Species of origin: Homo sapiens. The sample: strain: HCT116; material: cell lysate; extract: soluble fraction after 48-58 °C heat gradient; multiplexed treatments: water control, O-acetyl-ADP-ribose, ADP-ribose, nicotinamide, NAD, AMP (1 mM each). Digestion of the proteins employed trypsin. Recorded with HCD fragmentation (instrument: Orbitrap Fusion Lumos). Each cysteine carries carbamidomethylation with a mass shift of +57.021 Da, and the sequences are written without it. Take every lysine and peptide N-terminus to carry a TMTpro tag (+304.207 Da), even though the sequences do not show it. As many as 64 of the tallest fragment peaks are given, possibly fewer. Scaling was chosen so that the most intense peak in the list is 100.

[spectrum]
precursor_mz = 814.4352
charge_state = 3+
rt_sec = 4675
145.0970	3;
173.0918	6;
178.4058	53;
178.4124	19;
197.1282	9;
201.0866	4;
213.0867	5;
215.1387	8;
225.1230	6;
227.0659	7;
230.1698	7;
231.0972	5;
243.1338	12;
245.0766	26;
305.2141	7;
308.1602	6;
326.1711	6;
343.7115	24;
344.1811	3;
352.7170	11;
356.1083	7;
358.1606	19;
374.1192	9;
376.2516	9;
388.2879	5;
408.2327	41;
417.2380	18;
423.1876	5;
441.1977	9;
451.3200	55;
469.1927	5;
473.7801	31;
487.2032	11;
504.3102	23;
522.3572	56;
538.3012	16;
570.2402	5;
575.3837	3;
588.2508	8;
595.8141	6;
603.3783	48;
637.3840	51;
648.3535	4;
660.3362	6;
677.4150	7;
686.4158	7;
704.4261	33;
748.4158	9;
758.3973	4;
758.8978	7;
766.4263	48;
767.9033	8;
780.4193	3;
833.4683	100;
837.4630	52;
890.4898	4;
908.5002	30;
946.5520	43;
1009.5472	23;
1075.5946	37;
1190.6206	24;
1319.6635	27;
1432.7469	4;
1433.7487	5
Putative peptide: AQVTELEDELTAAEDAK 99%
Mods: only the fixed ones
Formula: C92[13C]14H175N21[15N]4O39
Precursor error: +0.3 ppm
Matched intensity: 73%
Bonds covered: 16 of 16
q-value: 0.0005
Protein: Myosin-14 (MYH14, Q7Z406)
Species: Homo sapiens
Precursor neutral mass: 2440.284 Da
Assigned peaks: [(145.10, "TA-CO internal"), (173.09, "TA internal"), (197.13, "LT-H2O internal"), (201.09, "AE internal"), (213.09, "TE-H2O internal"), (215.14, "LT internal"), (225.12, "EL-H2O internal"), (227.07, "ED-H2O internal"), (231.10, "TE internal"), (243.13, "EL internal"), (245.08, "ED internal"), (305.21, "cleaved tag"), (326.17, "TEL-H2O internal"), (344.18, "TEL internal"), (356.11, "EDE-H2O internal"), (358.16, "LED internal"), (374.12, "EDE internal"), (376.25, "b1"), (451.32, "y1"), (487.20, "ELED internal"), (504.31, "b2"), (522.36, "y2"), (575.38, "a3"), (603.38, "b3"), (637.38, "y3"), (686.42, "b4-H2O"), (704.43, "b4"), (748.42, "y4-H2O"), (766.43, "y4"), (833.47, "b5"), (837.46, "y5"), (890.49, "y6-H2O"), (908.50, "y6"), (946.55, "b6"), (1009.55, "y7"), (1075.59, "b7"), (1190.62, "b8"), (1319.66, "b9"), (1432.75, "b10"), (1433.75, "b10 M+1")]